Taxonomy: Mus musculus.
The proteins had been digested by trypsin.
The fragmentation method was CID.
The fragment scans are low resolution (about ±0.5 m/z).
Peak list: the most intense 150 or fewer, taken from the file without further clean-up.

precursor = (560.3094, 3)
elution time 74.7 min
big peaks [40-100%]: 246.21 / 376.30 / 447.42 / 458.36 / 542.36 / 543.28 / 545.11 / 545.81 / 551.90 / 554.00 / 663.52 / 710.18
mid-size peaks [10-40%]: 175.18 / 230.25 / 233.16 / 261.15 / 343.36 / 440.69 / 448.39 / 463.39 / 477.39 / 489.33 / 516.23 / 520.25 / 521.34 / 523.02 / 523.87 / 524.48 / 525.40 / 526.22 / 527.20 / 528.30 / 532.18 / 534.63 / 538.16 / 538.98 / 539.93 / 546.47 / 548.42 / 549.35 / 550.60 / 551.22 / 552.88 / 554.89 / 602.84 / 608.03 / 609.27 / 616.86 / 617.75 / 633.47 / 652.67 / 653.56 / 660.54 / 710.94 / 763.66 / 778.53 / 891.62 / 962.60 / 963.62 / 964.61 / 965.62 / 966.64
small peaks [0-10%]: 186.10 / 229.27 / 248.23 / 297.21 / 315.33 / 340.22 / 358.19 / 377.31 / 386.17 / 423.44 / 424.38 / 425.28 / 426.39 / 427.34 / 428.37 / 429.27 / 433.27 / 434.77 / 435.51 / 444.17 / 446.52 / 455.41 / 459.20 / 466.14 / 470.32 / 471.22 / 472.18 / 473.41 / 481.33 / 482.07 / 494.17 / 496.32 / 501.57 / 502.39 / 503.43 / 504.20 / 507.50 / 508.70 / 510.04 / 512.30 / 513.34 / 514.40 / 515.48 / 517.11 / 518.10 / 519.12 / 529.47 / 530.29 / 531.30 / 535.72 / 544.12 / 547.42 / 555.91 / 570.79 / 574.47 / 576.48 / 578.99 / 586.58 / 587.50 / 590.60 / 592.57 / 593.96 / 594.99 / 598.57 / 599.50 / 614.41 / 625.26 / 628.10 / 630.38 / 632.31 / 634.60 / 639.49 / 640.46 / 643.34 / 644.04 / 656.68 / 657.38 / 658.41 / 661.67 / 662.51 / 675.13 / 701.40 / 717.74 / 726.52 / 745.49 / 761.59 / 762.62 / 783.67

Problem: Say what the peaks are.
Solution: 233.16 a2, 261.15 b2, 376.30 y1, 377.31 y1 M+1, 447.42 y2, 448.39 y2 M+1, 546.47 y3, 547.42 y3 M+1, 616.86 b12++, 633.47 y4, 710.18 y12++, 783.67 y13++

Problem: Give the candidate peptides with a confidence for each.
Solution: LFGGSFTHQASVAK[+229.1629]
Probability: 0.98
Close rivals: none

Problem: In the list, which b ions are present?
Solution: b2 and b12.